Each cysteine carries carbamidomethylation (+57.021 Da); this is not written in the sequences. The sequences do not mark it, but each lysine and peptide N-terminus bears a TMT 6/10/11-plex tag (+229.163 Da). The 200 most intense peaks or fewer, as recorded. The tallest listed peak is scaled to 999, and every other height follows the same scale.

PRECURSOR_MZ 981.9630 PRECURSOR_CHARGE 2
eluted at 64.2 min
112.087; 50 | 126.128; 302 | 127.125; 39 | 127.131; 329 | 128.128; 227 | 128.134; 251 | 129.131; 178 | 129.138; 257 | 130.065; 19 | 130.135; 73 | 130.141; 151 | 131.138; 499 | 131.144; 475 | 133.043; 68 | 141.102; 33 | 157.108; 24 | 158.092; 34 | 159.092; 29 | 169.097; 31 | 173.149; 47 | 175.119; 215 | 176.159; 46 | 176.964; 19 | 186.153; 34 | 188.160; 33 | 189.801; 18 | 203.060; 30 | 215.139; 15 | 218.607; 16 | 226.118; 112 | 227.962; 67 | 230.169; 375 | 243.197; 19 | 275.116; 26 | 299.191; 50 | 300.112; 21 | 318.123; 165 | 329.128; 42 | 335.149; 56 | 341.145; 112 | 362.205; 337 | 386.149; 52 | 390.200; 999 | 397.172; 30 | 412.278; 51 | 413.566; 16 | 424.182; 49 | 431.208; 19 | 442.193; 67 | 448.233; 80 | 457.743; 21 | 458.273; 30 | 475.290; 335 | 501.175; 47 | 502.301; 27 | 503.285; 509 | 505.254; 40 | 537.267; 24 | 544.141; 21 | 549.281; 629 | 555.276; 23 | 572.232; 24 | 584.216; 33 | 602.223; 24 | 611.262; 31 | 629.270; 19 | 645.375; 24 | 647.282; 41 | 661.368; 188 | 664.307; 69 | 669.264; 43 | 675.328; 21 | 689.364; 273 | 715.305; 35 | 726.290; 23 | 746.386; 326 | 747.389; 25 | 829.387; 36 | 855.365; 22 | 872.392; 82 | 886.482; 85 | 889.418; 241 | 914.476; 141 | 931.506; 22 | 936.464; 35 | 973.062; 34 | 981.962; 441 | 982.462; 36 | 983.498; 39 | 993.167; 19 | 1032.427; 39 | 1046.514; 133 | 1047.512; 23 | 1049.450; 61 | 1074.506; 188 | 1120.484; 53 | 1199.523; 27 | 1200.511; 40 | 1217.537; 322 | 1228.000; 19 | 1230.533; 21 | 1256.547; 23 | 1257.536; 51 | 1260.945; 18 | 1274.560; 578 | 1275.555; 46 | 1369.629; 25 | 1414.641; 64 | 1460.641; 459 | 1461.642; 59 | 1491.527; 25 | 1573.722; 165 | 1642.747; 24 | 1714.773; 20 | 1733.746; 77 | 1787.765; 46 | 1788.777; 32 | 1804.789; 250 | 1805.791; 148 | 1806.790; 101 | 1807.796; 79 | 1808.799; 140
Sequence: CIWGPACPQDTICR (prob. 99%)
Mods: only the fixed ones
Molecular formula: C80[13C]4H132N23[15N]O24S3
Intensity explained: 84%
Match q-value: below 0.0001
Protein match: RE22940p (Dmel\CG6933, Q9VW94)
Position in protein: 148-161
Precursor neutral mass: 1961.911 Da
Order not fixed by the main ion series: P8-Q9
Fragment matches: imm R-NH3 = 112.087, reporter ion = 126.128, reporter ion = 127.125, reporter ion = 127.131, reporter ion = 128.128, reporter ion = 128.134, reporter ion = 129.131, reporter ion = 129.138, reporter ion = 130.135, reporter ion = 130.141, reporter ion = 131.138, reporter ion = 131.144, imm C(cam) = 133.043, internal-PA-CO = 141.102, y(1)-H2O = 157.108, y(1)-NH3 = 158.092, imm W = 159.092, internal-PA = 169.097, y(1) = 175.119, internal-TI = 215.139, internal-PQ = 226.118, cleaved tag = 230.169, y(2)-NH3 = 318.123, internal-PAC = 329.128, y(2) = 335.149, internal-PQD = 341.145, a(1) = 362.205, internal-CPQ = 386.149, b(1) = 390.200, y(3)-NH3 = 431.208, internal-PQDT = 442.193, y(3) = 448.233, a(2) = 475.290, internal-CPQD = 501.175, b(2) = 503.285, y(4) = 549.281, internal-PQDTI = 555.276, y(11)-NH3 2+ = 629.270, y(5)-NH3 = 647.282, a(3) = 661.368, y(5) = 664.307, internal-PACPQD = 669.264, b(3) = 689.364, internal-PQDTIC = 715.305, b(4) = 746.386, b(4) iso1 = 747.389, y(7)-NH3 = 872.392, a(6) = 886.482, y(7) = 889.418, b(6) = 914.476, p 2+ = 981.962, p 2+ iso1 = 982.462, y(8)-NH3 = 1032.427, a(7) = 1046.514, a(7) iso1 = 1047.512, y(8) = 1049.450, b(7) = 1074.506, y(9) = 1120.484, y(10)-H2O = 1199.523, y(10)-NH3 = 1200.511, y(10) = 1217.537, y(11)-H2O = 1256.547, y(11)-NH3 = 1257.536, y(11) = 1274.560, y(11) iso1 = 1275.555, b(10) = 1414.641, y(12) = 1460.641, y(12) iso1 = 1461.642, y(13) = 1573.722

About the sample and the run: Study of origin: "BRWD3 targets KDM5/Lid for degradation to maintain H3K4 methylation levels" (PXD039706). Species of origin: Drosophila melanogaster. Experimental condition: material: embryos; time: 18-24 h after egg laying; extract: anti-HA immunoprecipitation; mixed conditions: BRWD3-HA IP and Oregon-R control IP, 3 replicates each. Proteins were proteolysed with trypsin. Mass spectrometer Orbitrap Fusion, fragmentation HCD.